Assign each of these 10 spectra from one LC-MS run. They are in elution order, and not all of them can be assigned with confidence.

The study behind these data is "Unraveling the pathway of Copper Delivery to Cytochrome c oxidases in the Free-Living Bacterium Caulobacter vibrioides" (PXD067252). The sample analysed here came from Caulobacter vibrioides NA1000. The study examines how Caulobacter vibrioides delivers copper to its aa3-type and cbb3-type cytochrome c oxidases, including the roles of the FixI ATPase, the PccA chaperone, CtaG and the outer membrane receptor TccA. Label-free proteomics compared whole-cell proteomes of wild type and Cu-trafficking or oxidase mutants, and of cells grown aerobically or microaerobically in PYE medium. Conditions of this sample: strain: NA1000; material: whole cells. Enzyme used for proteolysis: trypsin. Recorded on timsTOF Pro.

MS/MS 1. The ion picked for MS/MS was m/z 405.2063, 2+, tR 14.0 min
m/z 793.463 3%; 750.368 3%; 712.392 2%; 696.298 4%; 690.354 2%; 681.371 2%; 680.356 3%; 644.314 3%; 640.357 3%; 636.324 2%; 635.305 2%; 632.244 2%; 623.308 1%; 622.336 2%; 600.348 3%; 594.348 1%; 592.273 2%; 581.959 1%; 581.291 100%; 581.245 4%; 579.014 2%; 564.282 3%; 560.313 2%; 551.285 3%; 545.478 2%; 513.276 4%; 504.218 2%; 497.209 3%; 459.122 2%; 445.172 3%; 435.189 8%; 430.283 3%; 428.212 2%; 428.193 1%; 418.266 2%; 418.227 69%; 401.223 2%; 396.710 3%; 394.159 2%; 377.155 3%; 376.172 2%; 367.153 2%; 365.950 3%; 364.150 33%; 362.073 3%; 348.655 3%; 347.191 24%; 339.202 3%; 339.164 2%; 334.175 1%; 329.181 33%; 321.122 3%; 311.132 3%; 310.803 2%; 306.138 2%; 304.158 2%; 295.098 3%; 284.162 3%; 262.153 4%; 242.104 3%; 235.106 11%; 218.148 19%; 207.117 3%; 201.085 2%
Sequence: EVYAEAK
ID confidence: 0.98
Competing matches: n/a
Modifications: none
Calculated monoisotopic mass: 808.3967 Da
Fragment assignments:
- y2, 218.148
- y3, 347.191
- y4, 418.227
- y5, 581.291
- y6, 680.356
- y3-18, 329.181
- int. AE, 201.085
- int. YA, 235.106
- int. VYA, 334.175
- int. YAE, 364.150

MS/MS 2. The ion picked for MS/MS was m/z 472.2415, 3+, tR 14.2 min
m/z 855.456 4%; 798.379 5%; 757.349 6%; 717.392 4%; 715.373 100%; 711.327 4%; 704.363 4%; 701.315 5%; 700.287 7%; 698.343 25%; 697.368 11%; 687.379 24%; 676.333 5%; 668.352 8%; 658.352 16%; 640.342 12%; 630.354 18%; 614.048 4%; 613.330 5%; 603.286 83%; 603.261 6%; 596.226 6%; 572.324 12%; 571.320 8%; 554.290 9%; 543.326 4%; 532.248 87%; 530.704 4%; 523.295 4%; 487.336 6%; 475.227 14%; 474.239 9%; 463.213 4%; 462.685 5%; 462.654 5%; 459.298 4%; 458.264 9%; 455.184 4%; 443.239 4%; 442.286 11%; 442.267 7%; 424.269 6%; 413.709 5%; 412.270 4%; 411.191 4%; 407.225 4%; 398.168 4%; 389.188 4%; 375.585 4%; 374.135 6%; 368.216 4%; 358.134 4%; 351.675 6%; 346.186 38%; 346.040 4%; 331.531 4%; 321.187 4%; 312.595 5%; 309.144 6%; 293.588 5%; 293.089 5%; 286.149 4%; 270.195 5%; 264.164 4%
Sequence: RLATESGPAGEGGGR
ID confidence: 0.99
Competing matches: n/a
Modifications: none
Calculated monoisotopic mass: 1413.6961 Da
Fragment assignments:
- y4, 346.186
- y5, 475.227
- y6, 532.248
- y7, 603.286
- b2, 270.195
- b5, 571.320
- b6, 658.352
- b7, 715.373
- b4-18, 424.269
- b5-17, 554.290
- b6-18, 640.342
- b7-18, 697.368
- b7-17, 698.343
- a5, 543.326
- a6, 630.354
- a7, 687.379

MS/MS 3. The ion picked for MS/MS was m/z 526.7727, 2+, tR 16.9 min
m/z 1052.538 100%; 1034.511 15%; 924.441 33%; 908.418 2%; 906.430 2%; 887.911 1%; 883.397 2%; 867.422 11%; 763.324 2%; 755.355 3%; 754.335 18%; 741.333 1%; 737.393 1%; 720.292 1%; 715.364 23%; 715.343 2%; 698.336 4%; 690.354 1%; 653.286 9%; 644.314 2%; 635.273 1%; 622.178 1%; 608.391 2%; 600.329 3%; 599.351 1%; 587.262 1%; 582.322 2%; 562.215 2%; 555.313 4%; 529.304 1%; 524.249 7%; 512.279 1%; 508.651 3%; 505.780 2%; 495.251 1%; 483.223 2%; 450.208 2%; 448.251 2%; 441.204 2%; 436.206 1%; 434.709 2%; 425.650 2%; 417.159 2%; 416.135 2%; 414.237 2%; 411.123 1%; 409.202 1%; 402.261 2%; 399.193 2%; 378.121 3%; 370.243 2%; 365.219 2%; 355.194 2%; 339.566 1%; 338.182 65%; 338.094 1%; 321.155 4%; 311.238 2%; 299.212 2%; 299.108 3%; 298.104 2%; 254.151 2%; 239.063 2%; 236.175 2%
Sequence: KGLTEADYR
ID confidence: 0.99
Competing matches: n/a
Modifications: none
Calculated monoisotopic mass: 1051.5298 Da
Fragment assignments:
- y2, 338.182
- y4, 524.249
- y5, 653.286
- y6, 754.335
- y7, 867.422
- y8, 924.441
- b3, 299.212
- b5, 529.304
- b6, 600.329
- b7, 715.364
- y2-17, 321.155
- y5-18, 635.273
- y8-18, 906.430
- b5-17, 512.279
- b6-18, 582.322
- b7-17, 698.336
- p, 1052.538
- int. TEAD, 417.159

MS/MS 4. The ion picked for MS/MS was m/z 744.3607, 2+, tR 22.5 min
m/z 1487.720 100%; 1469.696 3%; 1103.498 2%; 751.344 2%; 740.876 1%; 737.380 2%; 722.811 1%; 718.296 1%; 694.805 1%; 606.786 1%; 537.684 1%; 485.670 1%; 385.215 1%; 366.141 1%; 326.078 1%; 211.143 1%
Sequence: IRDHGGDC(+57.02)FAAIR
ID confidence: 0.60
Competing matches: n/a
Fragment assignments:
- y6, 737.380
- y10, 1103.498
- b3, 385.215
- b7, 751.344
- p, 1487.720

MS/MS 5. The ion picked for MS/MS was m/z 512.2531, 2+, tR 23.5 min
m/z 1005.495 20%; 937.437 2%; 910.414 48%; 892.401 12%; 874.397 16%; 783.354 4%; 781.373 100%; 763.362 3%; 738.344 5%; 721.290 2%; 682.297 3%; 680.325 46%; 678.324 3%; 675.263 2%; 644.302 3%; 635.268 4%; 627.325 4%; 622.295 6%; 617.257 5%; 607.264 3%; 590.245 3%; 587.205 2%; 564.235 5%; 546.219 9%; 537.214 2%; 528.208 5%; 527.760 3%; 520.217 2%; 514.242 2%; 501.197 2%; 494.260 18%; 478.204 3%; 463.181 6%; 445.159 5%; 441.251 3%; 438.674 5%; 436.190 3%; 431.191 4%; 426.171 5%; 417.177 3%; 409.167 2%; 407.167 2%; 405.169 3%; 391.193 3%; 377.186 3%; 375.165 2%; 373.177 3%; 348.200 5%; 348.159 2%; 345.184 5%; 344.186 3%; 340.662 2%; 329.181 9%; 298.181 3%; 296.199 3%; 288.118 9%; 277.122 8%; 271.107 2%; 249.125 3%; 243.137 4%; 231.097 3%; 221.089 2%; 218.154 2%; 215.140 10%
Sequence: LETGEFEAK
ID confidence: 0.99
Competing matches: n/a
Modifications: none
Calculated monoisotopic mass: 1022.4920 Da
Fragment assignments:
- y2, 218.154
- y4, 494.260
- y6, 680.325
- y6^2, 340.662
- y7, 781.373
- y7^2, 391.193
- y8, 910.414
- b2, 243.137
- b3, 344.186
- y3-18, 329.181
- y7-18, 763.362
- y8-18, 892.401
- a2, 215.140
- int. ET, 231.097
- int. ETG, 288.118
- int. GEFE, 463.181

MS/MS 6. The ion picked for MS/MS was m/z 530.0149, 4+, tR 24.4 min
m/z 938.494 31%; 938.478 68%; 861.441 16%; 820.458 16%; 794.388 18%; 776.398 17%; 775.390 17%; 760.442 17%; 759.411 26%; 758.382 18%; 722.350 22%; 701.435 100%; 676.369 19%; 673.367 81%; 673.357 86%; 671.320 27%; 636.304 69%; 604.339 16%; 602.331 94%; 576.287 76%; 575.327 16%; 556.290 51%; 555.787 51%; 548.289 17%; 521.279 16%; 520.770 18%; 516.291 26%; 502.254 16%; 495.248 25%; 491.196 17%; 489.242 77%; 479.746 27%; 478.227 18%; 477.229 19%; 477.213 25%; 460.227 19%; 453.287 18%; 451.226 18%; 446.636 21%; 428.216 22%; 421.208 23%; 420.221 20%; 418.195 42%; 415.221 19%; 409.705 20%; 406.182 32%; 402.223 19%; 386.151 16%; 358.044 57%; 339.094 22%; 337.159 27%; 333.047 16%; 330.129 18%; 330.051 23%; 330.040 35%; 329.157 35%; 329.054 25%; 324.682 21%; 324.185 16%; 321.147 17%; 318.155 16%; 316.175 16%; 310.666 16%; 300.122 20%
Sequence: GPNHAVVTAC(+57.02)ATGAHAIGDAAR
ID confidence: 0.90
Competing matches: n/a
Modifications: carbamidomethylation on C10
Calculated monoisotopic mass: 2116.0232 Da
Fragment assignments:
- y5, 489.242
- y6, 602.331
- y7, 673.367
- y10, 938.478
- y12^2, 555.787
- y14^2, 671.320
- b4, 406.182
- b5, 477.213
- b6, 576.287
- b8, 776.398
- b8-18, 758.382
- b9-18^2, 415.221
- int. GAHA, 337.159
- y12^2 M+1, 556.290

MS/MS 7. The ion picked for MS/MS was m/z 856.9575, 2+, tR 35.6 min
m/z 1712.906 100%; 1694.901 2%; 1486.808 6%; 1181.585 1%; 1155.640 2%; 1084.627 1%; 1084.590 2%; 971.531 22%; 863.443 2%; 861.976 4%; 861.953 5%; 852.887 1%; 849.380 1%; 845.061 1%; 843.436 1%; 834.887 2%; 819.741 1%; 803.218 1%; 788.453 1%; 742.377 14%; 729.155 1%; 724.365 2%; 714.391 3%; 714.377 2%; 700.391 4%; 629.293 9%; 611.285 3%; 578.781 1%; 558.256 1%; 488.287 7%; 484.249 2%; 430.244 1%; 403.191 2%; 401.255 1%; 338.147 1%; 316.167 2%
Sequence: PESPFAIPSGNKPPFK
ID confidence: 0.90
Competing matches: n/a
Modifications: none
Calculated monoisotopic mass: 1711.8934 Da
Fragment assignments:
- y4, 488.287
- y9, 971.531
- y13^2, 700.391
- y14, 1486.808
- b5, 558.256
- b6, 629.293
- b7, 742.377
- b6-18, 611.285
- b7-18, 724.365
- a7, 714.377
- p, 1712.906
- int. PFA, 316.167
- int. PSGNK, 484.249

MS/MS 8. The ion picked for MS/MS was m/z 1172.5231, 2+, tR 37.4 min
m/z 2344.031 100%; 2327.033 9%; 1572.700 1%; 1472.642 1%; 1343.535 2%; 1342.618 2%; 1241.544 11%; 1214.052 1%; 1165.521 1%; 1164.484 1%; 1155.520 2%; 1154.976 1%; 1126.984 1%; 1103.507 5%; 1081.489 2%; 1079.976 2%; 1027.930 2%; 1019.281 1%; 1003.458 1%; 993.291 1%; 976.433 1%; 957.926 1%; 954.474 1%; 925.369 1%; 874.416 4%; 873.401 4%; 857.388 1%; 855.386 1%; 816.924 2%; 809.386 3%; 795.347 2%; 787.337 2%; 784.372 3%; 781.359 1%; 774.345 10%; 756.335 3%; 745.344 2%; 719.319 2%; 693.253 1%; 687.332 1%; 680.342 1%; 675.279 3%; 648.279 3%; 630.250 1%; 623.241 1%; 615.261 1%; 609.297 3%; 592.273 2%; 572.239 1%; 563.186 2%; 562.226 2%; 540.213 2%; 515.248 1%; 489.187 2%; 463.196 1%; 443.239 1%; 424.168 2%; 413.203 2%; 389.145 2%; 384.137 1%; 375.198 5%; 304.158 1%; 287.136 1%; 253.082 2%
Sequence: GQTDSWVVETPDGYEAYAAER
ID confidence: 0.99
Competing matches: n/a
Modifications: none
Calculated monoisotopic mass: 2343.0291 Da
Fragment assignments:
- y2, 304.158
- y3, 375.198
- y5, 609.297
- y6, 680.342
- y7, 809.386
- y11, 1241.544
- y19^2, 1079.976
- b3, 287.136
- b5, 489.187
- b6, 675.279
- b7, 774.345
- b8, 873.401
- b10, 1103.507
- y5-17, 592.273
- b7-18, 756.335
- b8-18, 855.386
- p, 2344.031
- int. DSW, 389.145

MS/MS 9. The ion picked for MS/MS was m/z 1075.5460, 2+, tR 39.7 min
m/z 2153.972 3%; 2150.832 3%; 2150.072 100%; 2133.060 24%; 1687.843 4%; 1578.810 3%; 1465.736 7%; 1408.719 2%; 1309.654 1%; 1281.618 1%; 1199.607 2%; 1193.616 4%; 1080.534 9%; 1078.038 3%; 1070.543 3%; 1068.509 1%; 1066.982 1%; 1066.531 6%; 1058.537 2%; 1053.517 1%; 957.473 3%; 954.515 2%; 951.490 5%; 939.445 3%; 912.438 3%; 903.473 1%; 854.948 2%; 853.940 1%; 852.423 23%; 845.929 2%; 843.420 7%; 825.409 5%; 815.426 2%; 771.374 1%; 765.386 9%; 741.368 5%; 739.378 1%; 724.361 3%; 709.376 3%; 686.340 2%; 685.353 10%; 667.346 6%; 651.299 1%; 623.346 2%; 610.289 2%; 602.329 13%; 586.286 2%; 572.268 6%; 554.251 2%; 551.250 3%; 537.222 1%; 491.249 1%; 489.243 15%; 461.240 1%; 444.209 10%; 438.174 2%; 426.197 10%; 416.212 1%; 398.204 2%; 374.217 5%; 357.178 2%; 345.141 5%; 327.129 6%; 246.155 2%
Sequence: DAGTVQLGTNLEVSYIDQAR
ID confidence: 0.99
Competing matches: n/a
Modifications: none
Calculated monoisotopic mass: 2149.0651 Da
Fragment assignments:
- y2, 246.155
- y3, 374.217
- y4, 489.243
- y5, 602.329
- y6, 765.386
- y7, 852.423
- y8, 951.490
- y9, 1080.534
- y10, 1193.616
- y12, 1408.719
- y13, 1465.736
- y14, 1578.810
- y15^2, 853.940
- y16^2, 903.473
- b4, 345.141
- b5, 444.209
- b6, 572.268
- b7, 685.353
- b9, 843.420
- b10, 957.473
- b11, 1070.543
- b4-18, 327.129
- b5-18, 426.197
- b6-18, 554.251
- b7-18, 667.346
- b8-18, 724.361
- b9-18, 825.409
- b10-18, 939.445
- b11-17, 1053.517
- a5, 416.212
- a9, 815.426
- p-18^2, 1066.531
- p, 2150.072
- int. NLE, 357.178

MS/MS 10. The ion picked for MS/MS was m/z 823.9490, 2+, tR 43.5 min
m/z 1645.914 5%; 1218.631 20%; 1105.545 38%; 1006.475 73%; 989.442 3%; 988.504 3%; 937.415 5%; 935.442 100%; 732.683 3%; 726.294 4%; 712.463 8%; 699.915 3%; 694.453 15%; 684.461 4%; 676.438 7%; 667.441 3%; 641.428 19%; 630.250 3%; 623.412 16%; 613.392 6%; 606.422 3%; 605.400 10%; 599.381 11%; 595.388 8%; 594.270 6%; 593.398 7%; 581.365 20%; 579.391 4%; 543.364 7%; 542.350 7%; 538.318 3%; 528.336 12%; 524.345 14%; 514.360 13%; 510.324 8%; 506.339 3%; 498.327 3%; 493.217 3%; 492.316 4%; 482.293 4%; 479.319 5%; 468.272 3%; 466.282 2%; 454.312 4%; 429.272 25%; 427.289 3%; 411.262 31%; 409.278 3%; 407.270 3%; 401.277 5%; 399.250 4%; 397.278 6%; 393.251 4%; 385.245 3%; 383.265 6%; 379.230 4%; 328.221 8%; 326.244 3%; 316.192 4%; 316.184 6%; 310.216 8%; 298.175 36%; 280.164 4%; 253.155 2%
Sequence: LTTILVAPLMTC(+57.02)SAR
ID confidence: 0.99
Competing matches: n/a
Modifications: carbamidomethylation on C12
Calculated monoisotopic mass: 1645.8895 Da
Fragment assignments:
- y4, 493.217
- y5, 594.270
- y8, 935.442
- y9, 1006.475
- y10, 1105.545
- y11, 1218.631
- b3, 316.184
- b4, 429.272
- b5, 542.350
- b6, 641.428
- b7, 712.463
- y9-17, 989.442
- b3-18, 298.175
- b4-18, 411.262
- b5-18, 524.345
- b6-18, 623.412
- b7-18, 694.453
- a4, 401.277
- a5, 514.360
- a7, 684.461
- int. ILV, 326.244
- int. TIL, 328.221
- int. ILVA, 397.278
- int. TILV, 427.289